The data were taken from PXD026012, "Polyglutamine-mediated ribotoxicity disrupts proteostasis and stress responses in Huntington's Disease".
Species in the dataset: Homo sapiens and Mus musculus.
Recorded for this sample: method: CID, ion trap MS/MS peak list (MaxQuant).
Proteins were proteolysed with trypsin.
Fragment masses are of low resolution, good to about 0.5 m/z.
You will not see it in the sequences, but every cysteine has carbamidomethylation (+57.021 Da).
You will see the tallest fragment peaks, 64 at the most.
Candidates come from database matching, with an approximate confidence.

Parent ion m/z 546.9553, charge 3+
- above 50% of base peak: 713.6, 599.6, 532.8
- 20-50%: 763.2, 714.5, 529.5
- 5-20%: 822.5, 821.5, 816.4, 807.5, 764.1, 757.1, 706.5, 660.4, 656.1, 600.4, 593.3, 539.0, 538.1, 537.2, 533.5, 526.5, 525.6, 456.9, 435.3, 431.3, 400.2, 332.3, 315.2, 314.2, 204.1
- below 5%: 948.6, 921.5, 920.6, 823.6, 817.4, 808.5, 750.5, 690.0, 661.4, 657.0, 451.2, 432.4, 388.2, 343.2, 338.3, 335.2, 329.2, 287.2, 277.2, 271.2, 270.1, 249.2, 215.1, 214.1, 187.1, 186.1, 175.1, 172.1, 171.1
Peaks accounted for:
y3 +LKK 388.2
y7 816.4
y10^2 +PHM(+15.99) 599.6
y11^2 +I 656.1
y12^2 +D 713.6
y13^2 +V 763.2
b2 +(+43.01)-AV 214.1
b3 +D 329.2
b9^2 526.5
a2 186.1
y7 iso1 817.4
Candidates:
  (+43.01)-AVDIPHM(+15.99)DIEALKK (prob. 0.80)
Observed mass: 1637.844 Da